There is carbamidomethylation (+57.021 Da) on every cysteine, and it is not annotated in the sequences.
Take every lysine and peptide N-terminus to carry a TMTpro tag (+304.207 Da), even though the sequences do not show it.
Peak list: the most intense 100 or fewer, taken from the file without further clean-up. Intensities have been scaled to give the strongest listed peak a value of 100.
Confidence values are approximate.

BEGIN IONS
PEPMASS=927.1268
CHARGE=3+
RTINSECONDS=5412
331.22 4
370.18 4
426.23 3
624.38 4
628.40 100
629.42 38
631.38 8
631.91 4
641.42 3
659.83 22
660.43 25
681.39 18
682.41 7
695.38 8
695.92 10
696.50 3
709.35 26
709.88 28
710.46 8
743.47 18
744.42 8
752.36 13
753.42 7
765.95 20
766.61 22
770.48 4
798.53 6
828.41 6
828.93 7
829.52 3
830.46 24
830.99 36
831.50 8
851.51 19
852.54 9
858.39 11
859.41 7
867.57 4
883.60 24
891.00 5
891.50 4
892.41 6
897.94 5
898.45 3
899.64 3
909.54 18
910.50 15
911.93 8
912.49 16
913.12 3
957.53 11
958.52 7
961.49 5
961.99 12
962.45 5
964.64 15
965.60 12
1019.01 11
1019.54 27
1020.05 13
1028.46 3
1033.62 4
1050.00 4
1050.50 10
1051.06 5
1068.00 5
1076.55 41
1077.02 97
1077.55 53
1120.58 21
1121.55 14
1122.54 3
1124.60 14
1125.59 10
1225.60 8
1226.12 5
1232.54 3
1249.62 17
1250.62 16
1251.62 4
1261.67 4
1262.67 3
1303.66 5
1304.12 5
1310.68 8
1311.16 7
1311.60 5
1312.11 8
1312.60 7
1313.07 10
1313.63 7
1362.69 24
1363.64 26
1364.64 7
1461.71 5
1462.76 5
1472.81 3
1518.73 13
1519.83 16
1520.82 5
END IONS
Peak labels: 628.40 is y6 | 1077.02 is b17²⁺ | 629.42 is y6+i | 709.35 is b11²⁺ | 1363.64 is y12+i | 830.46 is b13²⁺ | 1362.69 is y12 | 659.83 is b10²⁺ | 1120.58 is y10 | 765.95 is b12²⁺ | 851.51 is b6 | 743.47 is y7 | 681.39 is b4 | 1249.62 is y11 | 1250.62 is y11+i | 964.64 is b7 | 1121.55 is y10+i | 1124.60 is b8 | 752.36 is b5 | 1518.73 is y14 | 961.99 is b15²⁺ | 957.53 is y9 | 858.39 is y8 | 1019.01 is b16²⁺ | 1125.59 is b8+i | 1050.50 is y19²⁺ | 852.54 is b6+i | 744.42 is y7+i | 911.93 is b14²⁺ | 631.38 is b9²⁺ | 958.52 is y9+i | 753.42 is b5+i | 859.41 is y8+i | 682.41 is b4+i | 828.41 is y15²⁺ | 1462.76 is y13+i | 1461.71 is y13 | 1261.67 is b9 | 331.22 is y3 | 1262.67 is b9+i | 1232.54 is y11-NH3
Interpretation: GGFDAVLCHGVLEYVDDPAEGVR
Match confidence: 99%
Modifications: only the fixed ones
Elemental formula: C116[13C]7H188N30[15N]2O39S
Calculated monoisotopic mass: 2778.3608 Da
Error: -0.8 ppm
Explained intensity: 55%
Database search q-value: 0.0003
Source protein: S-adenosylmethionine-dependent methyltransferase (KY5_2078c, A0A291Q6G1)
Species: Streptomyces formicae
Order not fixed by the main ion series: G1-D4, P18-E20, G21-R23

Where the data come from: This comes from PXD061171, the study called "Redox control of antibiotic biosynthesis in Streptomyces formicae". Species sampled: Streptomyces formicae. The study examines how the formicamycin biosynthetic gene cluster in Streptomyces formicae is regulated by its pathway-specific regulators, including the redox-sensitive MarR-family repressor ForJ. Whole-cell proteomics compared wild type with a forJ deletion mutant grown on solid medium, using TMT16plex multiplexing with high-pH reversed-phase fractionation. Sample conditions: material: whole-cell biomass; medium: SFM agar; time: 5 days growth. The peptides come from proteins digested with trypsin. Instrument used: Orbitrap Eclipse. Fragmentation used: CID. Low-resolution MS/MS; allow 0.5 m/z on fragment masses.